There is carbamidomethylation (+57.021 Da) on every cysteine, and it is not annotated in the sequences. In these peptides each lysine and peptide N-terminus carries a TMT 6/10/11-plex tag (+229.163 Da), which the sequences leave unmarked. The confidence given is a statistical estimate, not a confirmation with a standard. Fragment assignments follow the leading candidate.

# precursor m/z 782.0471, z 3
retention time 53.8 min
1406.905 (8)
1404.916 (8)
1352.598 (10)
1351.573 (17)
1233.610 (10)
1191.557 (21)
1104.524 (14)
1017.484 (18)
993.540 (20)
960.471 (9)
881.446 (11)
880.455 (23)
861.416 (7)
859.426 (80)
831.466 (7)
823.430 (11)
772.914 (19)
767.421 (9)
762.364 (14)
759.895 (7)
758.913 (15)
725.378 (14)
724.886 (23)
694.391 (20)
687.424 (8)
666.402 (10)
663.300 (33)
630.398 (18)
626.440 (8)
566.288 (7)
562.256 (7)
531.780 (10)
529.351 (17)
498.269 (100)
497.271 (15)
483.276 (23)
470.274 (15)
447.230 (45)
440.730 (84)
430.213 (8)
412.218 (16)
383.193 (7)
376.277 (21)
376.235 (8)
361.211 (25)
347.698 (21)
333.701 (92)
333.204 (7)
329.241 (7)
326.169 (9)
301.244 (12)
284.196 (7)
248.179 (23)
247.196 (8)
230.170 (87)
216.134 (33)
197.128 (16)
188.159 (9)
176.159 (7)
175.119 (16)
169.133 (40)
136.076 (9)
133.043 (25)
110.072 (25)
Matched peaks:
mz,ion
110.072,imm H
133.043,imm C(cam)
169.133,PV-CO internal
175.119,y(1)
197.128,PV internal
230.170,cleaved tag
326.169,PVE internal
347.698,b(4)++
361.211,b(1)
383.193,PVEG internal
412.218,b(5)++
430.213,y(8)++
440.730,b(6)++
447.230,y(4)
470.274,a(2)
497.271,b(7)++
498.269,b(2)
562.256,y(5)
663.300,y(6)
694.391,b(4)
762.364,y(7)
823.430,b(5)
859.426,y(8)
880.455,b(6)
960.471,y(9)
993.540,b(7)
1017.484,y(10)
1104.524,y(11)
1191.557,y(12)
1351.573,y(13)
Assignment: MHPVEGICSSGTPVTDSQGR
Certainty: 0.99
Alternative assignments: none in contention
Modifications: only the fixed ones | Monoisotopic mass: 2343.1150 Da | Error: +1.9 ppm | Cleavages seen: 16 of 19 | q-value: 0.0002 | Protein match: Complement component 5 (C5, A0A0F6QMJ3) | Observed mass: 2343.119 Da

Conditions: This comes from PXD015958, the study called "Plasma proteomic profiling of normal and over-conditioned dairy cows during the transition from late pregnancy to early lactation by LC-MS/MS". The sample is from Bos taurus. Sample conditions: strain: Holstein; material: blood plasma. Digestion: trypsin. Instrument of acquisition: Q Exactive Plus.